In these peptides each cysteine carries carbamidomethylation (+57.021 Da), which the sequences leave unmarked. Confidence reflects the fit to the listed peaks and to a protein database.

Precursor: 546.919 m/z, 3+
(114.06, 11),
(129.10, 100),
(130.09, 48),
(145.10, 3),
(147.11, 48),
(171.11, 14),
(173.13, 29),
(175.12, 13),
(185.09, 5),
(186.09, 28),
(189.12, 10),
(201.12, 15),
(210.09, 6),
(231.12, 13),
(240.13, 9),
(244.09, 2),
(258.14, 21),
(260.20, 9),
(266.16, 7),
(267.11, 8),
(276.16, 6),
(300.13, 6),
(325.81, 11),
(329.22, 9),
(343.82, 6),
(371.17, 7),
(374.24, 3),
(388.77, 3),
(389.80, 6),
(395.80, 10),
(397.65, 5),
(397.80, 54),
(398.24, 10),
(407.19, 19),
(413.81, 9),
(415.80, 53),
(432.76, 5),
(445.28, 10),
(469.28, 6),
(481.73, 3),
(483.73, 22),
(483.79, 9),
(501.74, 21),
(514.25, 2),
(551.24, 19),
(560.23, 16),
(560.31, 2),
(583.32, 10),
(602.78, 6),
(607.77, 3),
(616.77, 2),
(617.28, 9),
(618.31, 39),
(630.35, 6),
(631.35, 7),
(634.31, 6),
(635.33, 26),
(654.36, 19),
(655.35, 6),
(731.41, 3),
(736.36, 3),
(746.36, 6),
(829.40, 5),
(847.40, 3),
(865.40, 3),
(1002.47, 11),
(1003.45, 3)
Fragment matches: 147.11 -> y1 +K, 276.16 -> y2 +E, 407.19 -> y3 +M, 736.36 -> y6 +ESI, 865.40 -> y7 +E, 1002.47 -> y8 +H, 501.74 -> y8^2, 634.31 -> y10^2 +HK, 114.06 -> b1 +[Acetyl]-A, 560.23 -> b9^2, 616.77 -> b10^2 +I, 129.10 -> y1-H2O, 130.09 -> y1-NH3, 258.14 -> y2-H2O, 847.40 -> y7-H2O, 551.24 -> b9-H2O^2, 607.77 -> b10-H2O^2
Peptide matches:
- [Acetyl]-AEEHKHEESIMEK (confidence 99%)
Mods: acetylation on the N-terminus | Bonds covered: 9 of 12 | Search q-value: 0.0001 | Observed mass: 1637.735 Da

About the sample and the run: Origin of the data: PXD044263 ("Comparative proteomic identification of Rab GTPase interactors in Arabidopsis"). The sample was obtained from Arabidopsis thaliana. Sample conditions: strain: Col-0; material: roots; treatment: naphthyl acetic acid; dose: 5 µM; time: 3 days after treatment (17 days growth); medium: 0.3x Murashige and Skoog, 1% sucrose, liquid; extract: anti-GFP co-immunoprecipitation of crosslinked microsomes. Digested with trypsin. Spectra were acquired on Q Exactive.